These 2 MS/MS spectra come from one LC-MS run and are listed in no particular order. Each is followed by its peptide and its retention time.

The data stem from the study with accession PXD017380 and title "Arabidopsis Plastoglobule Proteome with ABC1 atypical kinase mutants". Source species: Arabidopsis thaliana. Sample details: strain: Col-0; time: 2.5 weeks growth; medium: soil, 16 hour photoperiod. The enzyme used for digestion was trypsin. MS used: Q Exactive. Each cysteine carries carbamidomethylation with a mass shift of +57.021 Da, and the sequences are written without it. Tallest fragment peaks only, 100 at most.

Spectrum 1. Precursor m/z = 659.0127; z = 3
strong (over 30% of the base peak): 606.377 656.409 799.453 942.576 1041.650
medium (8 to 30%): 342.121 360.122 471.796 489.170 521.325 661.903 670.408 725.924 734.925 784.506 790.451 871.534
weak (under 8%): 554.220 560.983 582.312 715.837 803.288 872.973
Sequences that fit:
1. ETM(+15.99)EEQGLVASKPVAITR (firm, 99%)
Peak annotations: 360.122 [b3-H2O+] | 471.796 [y9++] | 489.170 [b4-H2O+] | 521.325 [y10++] | 582.312 [y16+++] | 606.377 [y12++] | 656.409 [y6+] | 661.903 [y13-NH3++] | 670.408 [y13++] | 725.924 [y14-H2O++] | 734.925 [y14++] | 784.506 [y7+] | 790.451 [y15-H2O++] | 799.453 [y15++] | 803.288 [b7-H2O+] | 871.534 [y8+] | 872.973 [y16++] | 942.576 [y9+] | 1041.650 [y10+]
Eluted at 27.5 min

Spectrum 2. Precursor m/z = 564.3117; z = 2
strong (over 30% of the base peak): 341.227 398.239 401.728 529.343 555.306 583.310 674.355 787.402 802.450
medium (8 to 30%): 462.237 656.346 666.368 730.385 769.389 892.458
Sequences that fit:
1. (-17.03)-QTIKEFGPPK (firm, 99%)
Peak annotations: 398.239 [y4+] | 401.728 [y7++] | 462.237 [internal KEFG] | 555.306 [precursor-H2O++] | 583.310 [b5+] | 656.346 [y6-H2O+] | 674.355 [y6+] | 730.385 [b6+] | 769.389 [b7-H2O+] | 787.402 [b7+] | 802.450 [y7+]
Eluted at 29.5 min